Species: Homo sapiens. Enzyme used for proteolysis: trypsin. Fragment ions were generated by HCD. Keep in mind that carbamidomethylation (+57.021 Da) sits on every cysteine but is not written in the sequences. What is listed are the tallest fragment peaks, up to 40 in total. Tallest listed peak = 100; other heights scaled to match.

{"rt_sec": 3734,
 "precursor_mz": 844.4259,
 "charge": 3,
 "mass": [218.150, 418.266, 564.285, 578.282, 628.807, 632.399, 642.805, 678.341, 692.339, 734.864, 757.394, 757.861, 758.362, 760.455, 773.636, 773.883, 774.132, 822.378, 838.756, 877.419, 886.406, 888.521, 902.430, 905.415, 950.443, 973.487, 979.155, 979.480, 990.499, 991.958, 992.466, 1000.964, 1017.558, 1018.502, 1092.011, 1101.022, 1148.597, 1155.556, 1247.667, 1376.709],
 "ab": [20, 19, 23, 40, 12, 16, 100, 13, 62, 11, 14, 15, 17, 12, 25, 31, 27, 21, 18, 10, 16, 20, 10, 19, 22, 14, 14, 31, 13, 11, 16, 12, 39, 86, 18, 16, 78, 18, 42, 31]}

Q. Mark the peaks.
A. 218.150 y(2), 418.266 y(4), 578.282 b(10) 2+, 632.399 y(6), 642.805 b(11) 2+, 692.339 b(12) 2+, 757.394 y(13) 2+, 757.861 b(13) 2+, 758.362 b(13) 2+ M+1, 760.455 y(7), 822.378 b(14) 2+, 838.756 precursor-NH3 3+, 877.419 a(8), 886.406 b(15) 2+, 888.521 y(8), 905.415 b(8), 950.443 b(16) 2+, 990.499 a(9), 991.958 b(17)-H2O 2+, 992.466 b(17)-H2O 2+ M+1, 1000.964 b(17) 2+, 1017.558 y(9), 1018.502 b(9), 1092.011 b(19)-H2O 2+, 1101.022 b(19) 2+, 1148.597 y(10), 1155.556 b(10), 1247.667 y(11), 1376.709 y(12)

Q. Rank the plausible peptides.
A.
* MNESTRSVLHEVMEQQTLSIAK: 0.99

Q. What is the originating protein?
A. DNA replication licensing factor MCM4 (MCM4, P33991), residues 579 to 600.

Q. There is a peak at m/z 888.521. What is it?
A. m/z: 888.521 | Ion: y(8) | Description: the last 8 residues (QQTLSIAK), charge 1+